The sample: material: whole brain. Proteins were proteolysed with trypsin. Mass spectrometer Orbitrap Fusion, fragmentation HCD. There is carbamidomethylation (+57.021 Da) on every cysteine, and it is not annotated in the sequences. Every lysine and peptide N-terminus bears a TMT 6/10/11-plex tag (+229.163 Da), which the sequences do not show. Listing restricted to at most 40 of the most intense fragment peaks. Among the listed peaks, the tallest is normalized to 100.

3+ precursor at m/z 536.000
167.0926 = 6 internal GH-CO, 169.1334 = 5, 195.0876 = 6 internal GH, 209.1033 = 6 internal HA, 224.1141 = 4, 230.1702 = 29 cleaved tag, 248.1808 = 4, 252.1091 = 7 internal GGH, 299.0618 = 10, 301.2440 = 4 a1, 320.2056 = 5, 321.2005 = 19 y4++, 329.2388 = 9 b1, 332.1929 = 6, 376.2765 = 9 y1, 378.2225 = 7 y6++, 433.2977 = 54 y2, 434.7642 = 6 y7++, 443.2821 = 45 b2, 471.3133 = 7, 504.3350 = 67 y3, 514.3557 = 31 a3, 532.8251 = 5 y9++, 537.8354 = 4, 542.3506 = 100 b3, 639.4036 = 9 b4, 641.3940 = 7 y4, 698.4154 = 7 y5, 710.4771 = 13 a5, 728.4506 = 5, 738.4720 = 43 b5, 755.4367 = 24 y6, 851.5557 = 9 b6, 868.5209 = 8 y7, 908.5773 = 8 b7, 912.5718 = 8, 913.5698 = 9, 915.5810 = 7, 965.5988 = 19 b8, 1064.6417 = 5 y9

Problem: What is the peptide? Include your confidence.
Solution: VNVPVIGGHAGK
Conf.: 99%

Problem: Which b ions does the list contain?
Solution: b1, b2, b3, b4, b5, b6, b7 and b8.